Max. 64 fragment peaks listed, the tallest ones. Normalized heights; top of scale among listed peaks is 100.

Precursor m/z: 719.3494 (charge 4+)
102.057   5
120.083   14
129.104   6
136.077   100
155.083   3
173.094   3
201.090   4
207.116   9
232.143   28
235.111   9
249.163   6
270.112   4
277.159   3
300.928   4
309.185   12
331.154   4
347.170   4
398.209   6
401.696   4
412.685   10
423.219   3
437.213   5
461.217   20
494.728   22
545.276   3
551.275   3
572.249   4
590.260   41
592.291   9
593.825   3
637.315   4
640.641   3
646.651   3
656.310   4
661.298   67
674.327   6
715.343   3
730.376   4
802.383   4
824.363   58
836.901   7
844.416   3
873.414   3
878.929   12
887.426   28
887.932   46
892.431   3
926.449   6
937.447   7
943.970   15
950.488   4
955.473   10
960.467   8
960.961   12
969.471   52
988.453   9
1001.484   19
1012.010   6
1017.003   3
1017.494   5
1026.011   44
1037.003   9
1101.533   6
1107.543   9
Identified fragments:
102.06 imm E
120.08 imm F
136.08 imm Y
155.08 b2
173.09 internal-AE-CO
201.09 internal-AE
207.12 internal-YA-CO
232.14 y2
235.11 internal-YA
249.16 internal-YL-CO
270.11 b3
277.16 internal-YL
331.15 y6 2+
347.17 y3
398.21 b4
401.70 b7 2+
412.69 y7 2+
437.21 b8 2+
461.22 y4
494.73 b9 2+
545.28 b5
551.28 b10 2+
572.25 y5-H2O
590.26 y5
592.29 b16 3+
646.65 b17 3+
656.31 b6-H2O
661.30 y6
674.33 b6
730.38 b13 2+
802.38 b7
824.36 y7
836.90 y14 2+
844.42 b15 2+
873.41 b8
878.93 b16-H2O 2+
887.43 y15 2+
887.93 b16 2+
926.45 y24 3+
937.45 y8
943.97 y16 2+
960.47 b17-H2O 2+
960.96 b17-NH3 2+
969.47 b17 2+
988.45 b9
1001.48 y17 2+
1017.00 b18-H2O 2+
1017.49 b18-NH3 2+
1026.01 b18 2+
1037.00 y18 2+
1101.53 b10
1107.54 b19 2+
Matches:
1. PGDKFEQADITTRPMSYLYAENDGR, high, 99%
Modified residues: none; Monoisotopic mass: 2873.3290 Da; Error: +13.7 ppm; Share of listed intensity explained: 93%; Bonds covered: 21 of 24; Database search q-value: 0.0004; Measured neutral mass: 2873.368 Da

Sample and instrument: Recorded for this sample: material: bacterial cells; medium: meat simulation medium; time: exponential growth phase. Peptides were produced with trypsin as the protease. Spectra from Q Exactive HF-X, fragmentation method HCD.